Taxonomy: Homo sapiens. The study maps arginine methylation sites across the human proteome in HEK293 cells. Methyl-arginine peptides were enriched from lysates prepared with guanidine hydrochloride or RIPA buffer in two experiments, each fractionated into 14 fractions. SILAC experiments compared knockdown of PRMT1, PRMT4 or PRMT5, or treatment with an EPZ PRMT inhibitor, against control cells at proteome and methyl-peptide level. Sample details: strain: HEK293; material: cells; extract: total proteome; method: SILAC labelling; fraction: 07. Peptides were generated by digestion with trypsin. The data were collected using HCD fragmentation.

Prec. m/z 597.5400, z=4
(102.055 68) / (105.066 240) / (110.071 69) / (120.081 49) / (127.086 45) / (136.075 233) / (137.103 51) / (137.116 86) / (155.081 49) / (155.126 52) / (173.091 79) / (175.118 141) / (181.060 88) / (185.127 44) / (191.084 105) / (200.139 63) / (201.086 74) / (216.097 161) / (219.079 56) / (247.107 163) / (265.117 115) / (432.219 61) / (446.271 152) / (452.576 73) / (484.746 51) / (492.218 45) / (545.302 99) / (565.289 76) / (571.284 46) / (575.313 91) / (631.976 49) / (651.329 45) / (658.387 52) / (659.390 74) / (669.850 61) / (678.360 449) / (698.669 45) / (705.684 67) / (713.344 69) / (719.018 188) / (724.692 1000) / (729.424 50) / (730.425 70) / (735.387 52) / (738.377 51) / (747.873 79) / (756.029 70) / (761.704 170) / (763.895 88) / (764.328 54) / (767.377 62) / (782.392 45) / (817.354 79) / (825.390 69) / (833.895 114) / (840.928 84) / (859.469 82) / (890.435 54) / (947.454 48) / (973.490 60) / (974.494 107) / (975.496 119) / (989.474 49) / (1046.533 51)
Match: SQGYRDGPGNPLRHNYEGTLR, 90%
Chemical formula: C101H155N35O33 | Calculated mass: 2386.1527 Da | Mass error: -9.1 ppm | Matched intensity: 50% | Backbone bonds with an ion: 14 of 20 | Protein match: Ubiquitin carboxyl-terminal hydrolase 7 (USP7, Q93009) | Position in protein: 842-862 | Neutral mass: 2386.131 Da | Residues whose order the peaks leave open: R5-D6, P11-R13, H14-N15, G18-L20
Marked peaks:
(102.055 68) Imm-E / (105.066 240) unassigned / (110.071 69) Imm-H / (120.081 49) unassigned / (127.086 45) int. GP-CO / (136.075 233) Imm-Y / (137.103 51) unassigned / (137.116 86) unassigned / (155.081 49) int. GP / (155.126 52) unassigned / (173.091 79) unassigned / (175.118 141) y1 / (181.060 88) unassigned / (185.127 44) unassigned / (191.084 105) unassigned / (200.139 63) unassigned / (201.086 74) unassigned / (216.097 161) b2 / (219.079 56) unassigned / (247.107 163) unassigned / (265.117 115) unassigned / (432.219 61) unassigned / (446.271 152) y4 / (452.576 73) y11^3+ / (484.746 51) unassigned / (492.218 45) int. GYRD / (545.302 99) unassigned / (565.289 76) unassigned / (571.284 46) unassigned / (575.313 91) y5 / (631.976 49) unassigned / (651.329 45) y17^3+ / (658.387 52) unassigned / (659.390 74) unassigned / (669.850 61) y11-NH3^2+ / (678.360 449) y11^2+ / (698.669 45) unassigned / (705.684 67) y18^3+ / (713.344 69) unassigned / (719.018 188) unassigned / (724.692 1000) y19^3+ / (729.424 50) unassigned / (730.425 70) unassigned / (735.387 52) y12^2+ / (738.377 51) y6 / (747.873 79) unassigned / (756.029 70) unassigned / (761.704 170) unassigned / (763.895 88) y13^2+ / (764.328 54) b7 / (767.377 62) y20^3+ / (782.392 45) unassigned / (817.354 79) unassigned / (825.390 69) b15^2+ / (833.895 114) unassigned / (840.928 84) y15^2+ / (859.469 82) unassigned / (890.435 54) unassigned / (947.454 48) unassigned / (973.490 60) unassigned / (974.494 107) unassigned / (975.496 119) unassigned / (989.474 49) y8 / (1046.533 51) unassigned